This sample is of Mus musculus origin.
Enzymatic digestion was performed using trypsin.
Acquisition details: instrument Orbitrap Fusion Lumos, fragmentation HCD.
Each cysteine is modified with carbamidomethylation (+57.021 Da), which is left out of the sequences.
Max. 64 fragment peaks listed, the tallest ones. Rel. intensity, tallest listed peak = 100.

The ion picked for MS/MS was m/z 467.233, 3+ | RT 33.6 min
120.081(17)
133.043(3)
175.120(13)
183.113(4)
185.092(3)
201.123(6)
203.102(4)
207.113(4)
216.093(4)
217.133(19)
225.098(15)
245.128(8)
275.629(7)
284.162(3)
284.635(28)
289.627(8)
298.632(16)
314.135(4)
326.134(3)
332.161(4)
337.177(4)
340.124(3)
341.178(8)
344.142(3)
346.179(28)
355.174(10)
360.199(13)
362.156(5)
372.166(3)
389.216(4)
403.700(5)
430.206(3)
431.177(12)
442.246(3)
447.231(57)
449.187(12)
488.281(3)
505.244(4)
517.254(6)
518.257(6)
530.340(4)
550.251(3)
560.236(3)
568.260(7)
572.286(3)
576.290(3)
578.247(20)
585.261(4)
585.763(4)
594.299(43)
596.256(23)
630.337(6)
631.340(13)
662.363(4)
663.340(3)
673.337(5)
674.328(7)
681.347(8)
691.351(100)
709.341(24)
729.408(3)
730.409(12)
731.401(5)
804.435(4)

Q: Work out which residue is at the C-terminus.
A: R (arginine).

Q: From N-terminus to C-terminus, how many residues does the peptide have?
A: 13 residues.

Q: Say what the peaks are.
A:
mz,ion
120.081,F immonium
175.120,y1
216.093,b4-H2O 2+
217.133,int(PF-CO)
225.098,b2
245.128,int(PF)
289.627,b5-H2O 2+
298.632,b5 2+
332.161,int(PFS)
337.177,y7-H2O 2+
344.142,b3-H2O
346.179,y7 2+
355.174,b6 2+
360.199,y4
362.156,b3
372.166,int(HSF)
403.700,b7 2+
430.206,y5-NH3
431.177,b4-H2O
447.231,y5
449.187,b4
568.260,a5
576.290,y6-H2O
578.247,b5-H2O
594.299,y6
596.256,b5
673.337,y7-H2O
674.328,y7-NH3
681.347,a6
691.351,y7
709.341,b6
804.435,y8

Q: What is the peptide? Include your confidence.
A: HSHSFLPFSGGAR [very high]